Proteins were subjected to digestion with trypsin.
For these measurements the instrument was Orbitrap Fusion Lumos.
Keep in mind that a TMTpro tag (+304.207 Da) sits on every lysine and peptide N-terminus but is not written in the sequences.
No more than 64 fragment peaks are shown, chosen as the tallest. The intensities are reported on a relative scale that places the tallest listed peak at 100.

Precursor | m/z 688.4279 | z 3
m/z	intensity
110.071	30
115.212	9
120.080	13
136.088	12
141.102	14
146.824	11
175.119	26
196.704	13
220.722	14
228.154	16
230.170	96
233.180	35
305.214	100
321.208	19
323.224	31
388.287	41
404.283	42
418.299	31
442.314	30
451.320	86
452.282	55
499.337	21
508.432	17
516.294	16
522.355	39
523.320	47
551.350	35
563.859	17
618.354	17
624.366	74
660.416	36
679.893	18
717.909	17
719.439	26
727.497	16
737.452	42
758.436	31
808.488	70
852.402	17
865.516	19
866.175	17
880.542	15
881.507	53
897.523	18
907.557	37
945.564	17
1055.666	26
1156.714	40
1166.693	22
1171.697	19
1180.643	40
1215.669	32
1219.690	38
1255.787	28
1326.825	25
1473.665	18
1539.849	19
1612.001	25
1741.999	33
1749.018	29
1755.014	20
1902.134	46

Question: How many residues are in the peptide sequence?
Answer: 11 residues in total.

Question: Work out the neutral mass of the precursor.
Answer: A neutral mass of 2062.262 Da follows from (m/z − 1.00728) × 3.

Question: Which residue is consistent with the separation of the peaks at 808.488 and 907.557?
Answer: A residue mass of 99.068, that of valine (V), matches the observed gap of 99.069.

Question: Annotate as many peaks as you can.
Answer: {"imm. F": 120.080, "whole tag": 305.214, "y2^2": 442.314, "y1": 451.320, "b1": 452.282, "b2": 523.320, "b3": 624.366, "b4-H2O": 719.439, "b4": 737.452, "b5": 808.488, "b6": 907.557, "y4": 1055.666, "y5": 1156.714, "b9": 1180.643, "y6": 1255.787, "y7": 1326.825, "y10": 1612.001}

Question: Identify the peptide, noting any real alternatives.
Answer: FATIAVTGDKK (99%)

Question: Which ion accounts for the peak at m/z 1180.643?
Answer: The ion b9 accounts for m/z 1180.643: the first 9 residues (FATIAVTGD), charge 1+.